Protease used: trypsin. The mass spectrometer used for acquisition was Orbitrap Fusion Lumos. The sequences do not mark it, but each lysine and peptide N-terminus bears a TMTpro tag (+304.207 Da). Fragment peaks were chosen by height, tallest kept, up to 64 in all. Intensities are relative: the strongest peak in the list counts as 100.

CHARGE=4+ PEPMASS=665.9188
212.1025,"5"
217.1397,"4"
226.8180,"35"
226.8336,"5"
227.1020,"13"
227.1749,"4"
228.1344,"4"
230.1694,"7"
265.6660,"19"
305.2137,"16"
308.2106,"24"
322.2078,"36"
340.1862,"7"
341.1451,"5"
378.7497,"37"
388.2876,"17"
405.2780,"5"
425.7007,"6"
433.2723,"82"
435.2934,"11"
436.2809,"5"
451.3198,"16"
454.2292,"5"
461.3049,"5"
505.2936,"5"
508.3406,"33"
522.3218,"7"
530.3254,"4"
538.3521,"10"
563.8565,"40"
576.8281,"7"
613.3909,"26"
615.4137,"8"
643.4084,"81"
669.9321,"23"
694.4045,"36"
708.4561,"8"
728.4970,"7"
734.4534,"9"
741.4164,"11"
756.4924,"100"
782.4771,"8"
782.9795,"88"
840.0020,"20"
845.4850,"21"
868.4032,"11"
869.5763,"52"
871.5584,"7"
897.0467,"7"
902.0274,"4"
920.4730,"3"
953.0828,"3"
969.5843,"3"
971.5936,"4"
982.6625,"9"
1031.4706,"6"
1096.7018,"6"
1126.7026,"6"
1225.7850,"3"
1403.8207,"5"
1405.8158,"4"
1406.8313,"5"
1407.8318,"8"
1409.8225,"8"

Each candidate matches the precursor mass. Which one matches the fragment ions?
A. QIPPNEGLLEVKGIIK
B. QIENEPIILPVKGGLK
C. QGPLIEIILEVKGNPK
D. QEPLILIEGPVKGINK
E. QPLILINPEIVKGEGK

E, i.e. QPLILINPEIVKGEGK. Series b and y, matched ions: 3 for A, 2 for B, 2 for C, 2 for D and 20 for E.

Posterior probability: 99%
Peaks accounted for: 212.1025 -> int NP, 227.1020 -> int PE, 227.1749 -> int LI, 228.1344 -> int IN, 305.2137 -> cleaved tag, 340.1862 -> int PEI, 341.1451 -> int NPE, 405.2780 -> a1, 433.2723 -> b1, 451.3198 -> y1, 454.2292 -> int INPE, 508.3406 -> y2, 522.3218 -> y9³⁺, 530.3254 -> b2, 563.8565 -> y5²⁺, 613.3909 -> y6²⁺, 615.4137 -> a3, 643.4084 -> b3, 669.9321 -> y7²⁺, 694.4045 -> y4, 728.4970 -> a4, 734.4534 -> y8²⁺, 756.4924 -> b4, 782.9795 -> y9²⁺, 840.0020 -> y10²⁺, 869.5763 -> b5, 871.5584 -> int PEIVK, 953.0828 -> y12²⁺, 982.6625 -> b6, 1096.7018 -> b7, 1126.7026 -> y5, 1225.7850 -> y6